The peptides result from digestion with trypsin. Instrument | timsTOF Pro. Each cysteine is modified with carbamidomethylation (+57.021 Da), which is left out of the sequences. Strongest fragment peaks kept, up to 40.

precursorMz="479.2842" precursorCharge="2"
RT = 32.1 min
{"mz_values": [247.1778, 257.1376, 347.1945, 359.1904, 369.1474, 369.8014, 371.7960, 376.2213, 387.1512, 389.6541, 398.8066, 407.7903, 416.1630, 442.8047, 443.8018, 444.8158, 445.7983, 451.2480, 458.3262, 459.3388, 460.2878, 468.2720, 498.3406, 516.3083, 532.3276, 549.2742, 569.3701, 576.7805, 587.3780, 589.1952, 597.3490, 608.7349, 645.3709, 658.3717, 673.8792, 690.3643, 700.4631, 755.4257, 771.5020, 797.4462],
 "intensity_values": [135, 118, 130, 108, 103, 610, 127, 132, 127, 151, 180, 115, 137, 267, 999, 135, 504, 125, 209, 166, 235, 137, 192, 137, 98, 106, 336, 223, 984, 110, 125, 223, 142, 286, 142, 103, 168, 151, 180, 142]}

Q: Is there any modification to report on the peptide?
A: No.

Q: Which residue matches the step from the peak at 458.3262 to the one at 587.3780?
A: A gap of 129.0518 fits glutamate (E), residue mass 129.0426.

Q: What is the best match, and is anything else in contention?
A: EGALEIVVK (confidence 99%)

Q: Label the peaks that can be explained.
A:
y4 458.33
y5 587.38
y6 700.46
y7 771.50
y5-H2O 569.37

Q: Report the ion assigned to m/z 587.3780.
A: m/z 587.3780: y5, the last 5 residues (EIVVK), charge 1+.

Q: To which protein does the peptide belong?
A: Lipoyl synthase (lipA, Q57D15), residues 168 to 176.